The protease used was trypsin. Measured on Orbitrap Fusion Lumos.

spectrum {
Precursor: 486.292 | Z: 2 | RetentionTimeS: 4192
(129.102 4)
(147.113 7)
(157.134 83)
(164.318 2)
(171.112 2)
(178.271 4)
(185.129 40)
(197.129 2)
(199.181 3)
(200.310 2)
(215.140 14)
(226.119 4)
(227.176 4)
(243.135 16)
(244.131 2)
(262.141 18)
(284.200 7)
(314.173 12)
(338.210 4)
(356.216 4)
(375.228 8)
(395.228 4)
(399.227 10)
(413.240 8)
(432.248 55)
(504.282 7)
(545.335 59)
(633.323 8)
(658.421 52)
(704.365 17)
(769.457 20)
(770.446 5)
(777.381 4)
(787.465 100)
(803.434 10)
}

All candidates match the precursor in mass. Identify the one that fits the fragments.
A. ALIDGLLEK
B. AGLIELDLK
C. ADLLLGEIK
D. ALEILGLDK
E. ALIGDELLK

ALEILGLDK, option D.

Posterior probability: 0.99
Assignments: 129.10 (y1-H2O); 147.11 (y1); 157.13 (a2); 171.11 (internal LG); 185.13 (b2); 199.18 (internal IL-CO); 215.14 (internal LE-CO); 227.18 (internal IL); 243.14 (internal LE); 244.13 (y2-H2O); 262.14 (y2); 284.20 (internal ILG); 314.17 (b3); 375.23 (y3); 399.23 (internal LGLD); 413.24 (internal EILG); 432.25 (y4); 545.34 (y5); 658.42 (y6); 769.46 (y7-H2O); 770.45 (y7-NH3); 787.47 (y7)